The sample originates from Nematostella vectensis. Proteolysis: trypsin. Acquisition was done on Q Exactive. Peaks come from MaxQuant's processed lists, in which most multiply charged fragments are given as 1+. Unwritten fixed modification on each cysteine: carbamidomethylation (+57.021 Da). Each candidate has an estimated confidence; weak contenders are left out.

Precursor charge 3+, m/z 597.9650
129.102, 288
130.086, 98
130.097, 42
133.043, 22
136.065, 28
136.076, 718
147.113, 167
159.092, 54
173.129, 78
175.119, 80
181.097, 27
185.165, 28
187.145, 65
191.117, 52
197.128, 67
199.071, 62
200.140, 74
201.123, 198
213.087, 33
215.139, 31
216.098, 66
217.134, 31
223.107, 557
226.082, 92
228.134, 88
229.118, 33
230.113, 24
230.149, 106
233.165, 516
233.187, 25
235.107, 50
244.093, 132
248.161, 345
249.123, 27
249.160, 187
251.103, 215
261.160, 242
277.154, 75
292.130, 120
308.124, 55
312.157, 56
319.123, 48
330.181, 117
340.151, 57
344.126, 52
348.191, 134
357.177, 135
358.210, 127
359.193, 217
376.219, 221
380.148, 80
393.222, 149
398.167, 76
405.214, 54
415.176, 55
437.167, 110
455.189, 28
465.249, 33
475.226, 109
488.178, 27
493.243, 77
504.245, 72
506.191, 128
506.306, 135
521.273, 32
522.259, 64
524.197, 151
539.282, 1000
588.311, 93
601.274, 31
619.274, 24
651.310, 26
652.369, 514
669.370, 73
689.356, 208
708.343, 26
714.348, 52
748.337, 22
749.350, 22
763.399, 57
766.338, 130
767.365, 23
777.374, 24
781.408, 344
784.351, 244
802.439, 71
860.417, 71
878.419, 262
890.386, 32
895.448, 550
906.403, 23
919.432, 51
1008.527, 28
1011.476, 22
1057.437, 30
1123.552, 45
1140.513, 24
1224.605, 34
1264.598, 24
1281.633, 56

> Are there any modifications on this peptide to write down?
None to report.

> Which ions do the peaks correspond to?
539.28	y4
136.08	imm. Y
223.11	internal SY-CO
895.45	y7
233.17	a2
652.37	y5
248.16	y2
781.41	y6
129.10	y1-H2O
878.42	y7-NH3
784.35	b7
261.16	b2
376.22	y3
359.19	y3-NH3
251.10	internal SY
201.12	internal DI-CO
249.16	internal LY-CO
147.11	y1
357.18	internal INE
348.19	b3
244.09	internal NE
766.34	b7-H2O
358.21	y3-H2O
292.13	internal YQ
330.18	b3-H2O
437.17	internal YGTD
230.15	y2-H2O
130.09	y1-NH3
226.08	internal NE-H2O
228.13	internal IN
493.24	b4-H2O
277.15	internal LY
200.14	internal IN-CO
216.10	internal NE-CO
522.26	y4-NH3
763.40	y6-H2O
1281.63	y11
308.12	internal SYG
405.21	internal LYQ
235.11	internal FS
1123.55	y9
1224.61	y10
229.12	internal DI
521.27	y4-H2O
455.19	internal FSYG
1008.53	y8
651.31	b6-H2O
1140.51	b10
1264.60	y11-NH3
230.11	internal QT
1011.48	b9

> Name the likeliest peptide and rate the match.
IFSYGTDINELYQTK (prob. 0.99)

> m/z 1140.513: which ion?
The peak at m/z 1140.513 is the ion b10, which here means the first 10 residues (IFSYGTDINE), charge 1+.